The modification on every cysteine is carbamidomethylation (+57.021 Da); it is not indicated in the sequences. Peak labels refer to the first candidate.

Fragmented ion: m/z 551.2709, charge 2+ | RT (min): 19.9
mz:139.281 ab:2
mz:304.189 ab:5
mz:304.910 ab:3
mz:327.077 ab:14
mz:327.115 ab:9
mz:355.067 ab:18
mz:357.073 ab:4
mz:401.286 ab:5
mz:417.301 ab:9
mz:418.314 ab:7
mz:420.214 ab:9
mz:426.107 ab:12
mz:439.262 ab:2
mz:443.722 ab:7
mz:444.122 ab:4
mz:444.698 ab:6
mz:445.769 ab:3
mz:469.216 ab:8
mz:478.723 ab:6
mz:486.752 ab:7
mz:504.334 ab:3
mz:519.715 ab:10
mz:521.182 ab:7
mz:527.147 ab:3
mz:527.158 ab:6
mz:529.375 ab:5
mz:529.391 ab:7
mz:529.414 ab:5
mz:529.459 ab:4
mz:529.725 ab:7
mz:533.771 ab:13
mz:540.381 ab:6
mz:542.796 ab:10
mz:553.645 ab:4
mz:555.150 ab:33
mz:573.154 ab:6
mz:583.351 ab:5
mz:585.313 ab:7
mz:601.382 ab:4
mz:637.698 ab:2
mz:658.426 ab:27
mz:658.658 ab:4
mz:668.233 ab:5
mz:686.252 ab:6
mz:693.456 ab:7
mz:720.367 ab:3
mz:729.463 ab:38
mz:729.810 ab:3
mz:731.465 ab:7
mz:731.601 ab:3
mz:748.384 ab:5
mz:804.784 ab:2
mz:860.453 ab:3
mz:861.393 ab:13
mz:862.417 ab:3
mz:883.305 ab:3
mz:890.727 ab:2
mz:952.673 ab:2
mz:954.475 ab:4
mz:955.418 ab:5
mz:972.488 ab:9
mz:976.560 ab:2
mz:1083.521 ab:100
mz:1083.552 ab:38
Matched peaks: 529.375 is y4, 658.426 is y5 +E, 729.463 is y6 +A, 972.488 is y7 +Y[+79.9663], 486.752 is y7^2, 444.122 is b3 +EY[+79.9663]A, 573.154 is b4 +E, 686.252 is b5 +I, 955.418 is b7 +IR, 954.475 is y7-18, 355.067 is b2-18, 426.107 is b3-18, 555.150 is b4-18, 668.233 is b5-18, 469.216 is b7-18^2
Interpretation: EY[+79.9663]AEIIRK 99%
Elemental formula: C46H77N12O17P; Mass error: +0.5 ppm; Share of listed intensity explained: 32%; Bond coverage: 6 of 7; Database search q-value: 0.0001; Source protein: Ubiquitin-conjugating enzyme E2 R2 (UBE2R2, Q712K3); Location: 160-167; Species: Homo sapiens; Precursor neutral mass: 1100.527 Da; Residues whose order the peaks leave open: I6-R7

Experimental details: This sample is of Homo sapiens origin. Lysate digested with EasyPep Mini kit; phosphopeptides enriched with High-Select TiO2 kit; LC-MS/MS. Proteolytic enzyme: trypsin.